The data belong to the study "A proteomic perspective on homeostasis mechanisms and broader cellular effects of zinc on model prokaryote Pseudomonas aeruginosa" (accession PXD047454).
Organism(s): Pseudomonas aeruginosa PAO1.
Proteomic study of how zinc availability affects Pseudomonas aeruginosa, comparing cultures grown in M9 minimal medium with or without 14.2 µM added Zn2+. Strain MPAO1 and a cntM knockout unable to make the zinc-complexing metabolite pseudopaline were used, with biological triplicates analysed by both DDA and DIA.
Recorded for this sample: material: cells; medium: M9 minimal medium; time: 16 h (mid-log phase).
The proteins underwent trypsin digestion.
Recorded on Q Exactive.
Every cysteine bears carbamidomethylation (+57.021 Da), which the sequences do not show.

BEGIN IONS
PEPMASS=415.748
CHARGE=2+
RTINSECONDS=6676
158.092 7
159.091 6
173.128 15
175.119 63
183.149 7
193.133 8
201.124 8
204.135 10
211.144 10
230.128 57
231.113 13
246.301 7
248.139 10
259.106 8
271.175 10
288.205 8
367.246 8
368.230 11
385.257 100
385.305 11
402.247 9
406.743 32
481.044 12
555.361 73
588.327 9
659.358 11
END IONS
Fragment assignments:
175.119 → y1 +R
288.205 → y2 +I
385.257 → y3 +P
555.361 → y5 +GL
158.092 → y1-NH3
271.175 → y2-NH3
367.246 → y3-H2O
368.230 → y3-NH3
259.106 → b2-NH3
248.139 → a2
406.743 → prec-H2O^2
183.149 → int. LP-CO
211.144 → int. LP
Ranked matches:
  QFGLPIR (98%)
Mods: none
Formula: C39H63N11O9
Calculated mass: 829.4810 Da
Bonds covered: 4 of 6
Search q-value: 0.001
Observed mass: 829.481 Da
Residues whose order the peaks leave open: Q1-F2, G3-L4